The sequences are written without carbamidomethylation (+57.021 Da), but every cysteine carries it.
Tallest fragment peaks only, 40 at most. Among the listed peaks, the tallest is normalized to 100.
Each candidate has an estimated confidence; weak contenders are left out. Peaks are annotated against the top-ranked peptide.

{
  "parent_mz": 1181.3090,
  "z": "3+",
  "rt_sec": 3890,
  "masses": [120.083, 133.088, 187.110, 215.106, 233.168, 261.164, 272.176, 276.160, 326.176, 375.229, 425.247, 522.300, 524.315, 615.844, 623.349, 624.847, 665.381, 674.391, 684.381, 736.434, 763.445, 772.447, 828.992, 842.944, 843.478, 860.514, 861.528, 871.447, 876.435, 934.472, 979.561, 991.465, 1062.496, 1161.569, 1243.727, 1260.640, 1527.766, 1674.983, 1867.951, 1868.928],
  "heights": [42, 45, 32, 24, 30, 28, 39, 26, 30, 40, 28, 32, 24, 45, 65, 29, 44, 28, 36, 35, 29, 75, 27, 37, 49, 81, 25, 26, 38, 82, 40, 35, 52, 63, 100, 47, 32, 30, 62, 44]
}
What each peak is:
ion	m/z
y2 +EK	276.160
y3 +V	375.229
y4 +F	522.300
y5 +T	623.349
y6 +I	736.434
y9 +GSV	979.561
y14	1527.766
y18	1867.951
y18++	934.472
b8	860.514
b12++	624.847
b13++ +V	674.391
b16 +LTL	1674.983
b8-NH3	843.478
b12-H2O++	615.844
b13-H2O++	665.381
b15-H2O++	772.447
b16-H2O++	828.992
internal SV	187.110
imm F	120.083
Proposed sequence: QLPIHSALPFGSVLTLPATASEM[Oxidation]NAGSVITFVEK (probable, 90%)
Mods: oxidation on M23
Chemical formula: C160H257N39O49S
Mass error: +14.5 ppm
Bond coverage: 11 of 33
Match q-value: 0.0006
Neutral mass: 3540.905 Da
Order not fixed by the main ion series: Q1-L8, P9-S12, L14-L16, P17-A20, S21-A25, G26-V28, E33-K34

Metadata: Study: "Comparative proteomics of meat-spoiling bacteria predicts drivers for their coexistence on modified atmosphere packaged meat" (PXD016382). Sample conditions: material: bacterial cells; medium: meat simulation medium; time: exponential growth phase. Cleaved with trypsin. How were the spectra acquired? On Q Exactive HF-X, using HCD.